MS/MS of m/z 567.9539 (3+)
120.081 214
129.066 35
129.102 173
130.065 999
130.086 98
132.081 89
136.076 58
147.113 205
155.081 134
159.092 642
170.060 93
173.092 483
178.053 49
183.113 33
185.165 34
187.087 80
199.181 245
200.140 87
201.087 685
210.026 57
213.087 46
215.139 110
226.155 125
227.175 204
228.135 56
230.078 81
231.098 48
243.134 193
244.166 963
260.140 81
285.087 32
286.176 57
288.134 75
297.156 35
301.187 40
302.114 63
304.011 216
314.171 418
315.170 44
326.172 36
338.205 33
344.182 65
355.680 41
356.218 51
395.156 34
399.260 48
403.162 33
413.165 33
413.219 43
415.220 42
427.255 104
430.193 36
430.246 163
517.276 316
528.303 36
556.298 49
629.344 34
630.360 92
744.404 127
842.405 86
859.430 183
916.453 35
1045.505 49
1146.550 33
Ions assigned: y1 +K = 147.113, y2 +P = 244.166, y3 +W = 430.246, y4 +S = 517.276, y5 +I = 630.360, y6 +N = 744.404, y7 +D = 859.430, y8 +W = 1045.505, y9 +T = 1146.550, b2 +AE = 201.087, b3 +L = 314.171, b4 +L = 427.255, b5 +E = 556.298, y1-H2O = 129.102, y1-NH3 = 130.086, y2-H2O = 226.155, y3-NH3 = 413.219, y7-NH3 = 842.405, a2 = 173.092, a3 = 286.176, a4 = 399.260, a5 = 528.303, int(LL-CO) = 199.181, int(NI-CO) = 200.140, int(ET-H2O) = 213.087, int(EL-CO) = 215.139, int(LL) = 227.175, int(NI) = 228.135, int(DN) = 230.078, int(ET) = 231.098, int(EL) = 243.134, int(TW-CO) = 260.140, int(TW) = 288.134, int(WD) = 302.114, int(LET-H2O) = 326.172, int(ELL-H2O) = 338.205, int(LET) = 344.182, int(ELL) = 356.218, int(TWD) = 403.162, int(DNIS) = 430.193, imm(W) = 159.092
Candidate sequences:
1. AELLETWDNISWPK: very high
Chemical formula: C79H116N18O24
Calculated monoisotopic mass: 1700.8410 Da
Precursor mass error: -0.7 ppm
Protein match: NACHT, LRR and PYD domains-containing protein 13 (NLRP13, Q86W25)
Location: 186-199
Species: Homo sapiens
Residues whose order the peaks leave open: A1-E2

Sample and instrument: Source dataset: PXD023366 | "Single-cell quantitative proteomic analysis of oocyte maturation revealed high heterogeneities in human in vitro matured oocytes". The origin of the sample is Homo sapiens. Single oocytes lysed in RapiGest, reduced with DTT, alkylated with iodoacetamide, digested with trypsin, desalted on StageTips; label-free LC-MS/MS on a Q Exactive HF. Sample details: material: oocyte (single cell); time: germinal vesicle stage; treatment: none (immature). The proteins were cleaved with trypsin. The fragmentation method was HCD, and the measurements were made on Q Exactive HF.